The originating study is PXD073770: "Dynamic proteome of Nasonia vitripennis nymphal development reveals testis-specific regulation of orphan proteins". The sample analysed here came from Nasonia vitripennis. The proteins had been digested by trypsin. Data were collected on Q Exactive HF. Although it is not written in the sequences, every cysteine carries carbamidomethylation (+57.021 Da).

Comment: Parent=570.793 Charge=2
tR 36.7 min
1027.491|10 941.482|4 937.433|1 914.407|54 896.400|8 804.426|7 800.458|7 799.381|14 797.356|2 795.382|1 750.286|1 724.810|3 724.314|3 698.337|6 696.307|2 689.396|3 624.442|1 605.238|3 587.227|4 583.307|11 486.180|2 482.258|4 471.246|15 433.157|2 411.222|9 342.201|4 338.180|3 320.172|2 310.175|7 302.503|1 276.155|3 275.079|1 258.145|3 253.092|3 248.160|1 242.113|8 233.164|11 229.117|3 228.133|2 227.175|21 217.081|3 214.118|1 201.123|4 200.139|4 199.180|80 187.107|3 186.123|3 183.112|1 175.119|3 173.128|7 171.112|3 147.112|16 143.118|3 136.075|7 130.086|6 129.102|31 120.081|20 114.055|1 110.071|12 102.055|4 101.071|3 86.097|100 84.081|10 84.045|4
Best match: LLDTDTATYK
Posterior probability: 99%
Elemental formula: C50H81N11O19; Bond coverage: 9 of 9; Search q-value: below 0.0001; Measured neutral mass: 1139.571 Da; Order not shown by the fragments: none
Identified fragments: 84.08 is Imm-K-NH3, 86.10 is Imm-L/I, 129.10 is y1-H2O, 130.09 is y1-NH3, 136.08 is Imm-Y, 147.11 is y1, 199.18 is a2, 201.12 is int LD-CO, 217.08 is int DT, 227.18 is b2, 229.12 is int LD, 310.18 is y2, 342.20 is b3, 411.22 is y3, 433.16 is int DTDT, 482.26 is y4, 583.31 is y5, 698.34 is y6, 799.38 is y7, 896.40 is y8-H2O, 914.41 is y8, 1027.49 is y9